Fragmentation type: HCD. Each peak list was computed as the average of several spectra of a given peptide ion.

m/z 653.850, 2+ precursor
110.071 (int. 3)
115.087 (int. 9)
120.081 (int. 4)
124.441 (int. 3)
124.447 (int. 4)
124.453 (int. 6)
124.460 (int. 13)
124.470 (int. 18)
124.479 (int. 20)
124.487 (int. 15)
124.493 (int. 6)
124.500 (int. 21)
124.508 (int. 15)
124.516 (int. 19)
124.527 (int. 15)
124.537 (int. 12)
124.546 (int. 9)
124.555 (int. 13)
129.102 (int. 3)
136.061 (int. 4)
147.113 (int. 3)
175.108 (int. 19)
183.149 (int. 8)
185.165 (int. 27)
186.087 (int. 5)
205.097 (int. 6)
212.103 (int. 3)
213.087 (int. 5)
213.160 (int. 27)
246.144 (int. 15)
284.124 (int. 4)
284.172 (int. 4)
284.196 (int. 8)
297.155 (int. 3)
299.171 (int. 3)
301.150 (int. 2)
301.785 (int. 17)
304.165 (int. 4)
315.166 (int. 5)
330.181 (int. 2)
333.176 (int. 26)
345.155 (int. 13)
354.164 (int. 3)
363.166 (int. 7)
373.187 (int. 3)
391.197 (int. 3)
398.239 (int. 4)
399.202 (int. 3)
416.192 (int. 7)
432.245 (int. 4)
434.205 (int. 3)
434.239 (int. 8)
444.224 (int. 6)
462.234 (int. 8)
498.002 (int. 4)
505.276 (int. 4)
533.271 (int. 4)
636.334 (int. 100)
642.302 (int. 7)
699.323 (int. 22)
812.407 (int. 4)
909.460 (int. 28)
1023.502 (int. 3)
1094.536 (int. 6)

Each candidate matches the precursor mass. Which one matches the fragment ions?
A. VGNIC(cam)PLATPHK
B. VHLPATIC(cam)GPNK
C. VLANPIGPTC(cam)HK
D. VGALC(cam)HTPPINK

C, that is, VLANPIGPTC(cam)HK. Match counts for b and y ions: 4 for A, 1 for B, 10 for C and 1 for D.

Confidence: secure
Ions assigned: {"immonium H": 110.071, "y1-H2O": 129.102, "y1": 147.113, "a2": 185.165, "b2": 213.160, "y2": 284.172, "b3": 284.196, "internal LAN": 299.171, "b4": 398.239, "y5": 642.302, "y6": 699.323, "y7": 812.407, "y8": 909.460, "y10": 1094.536}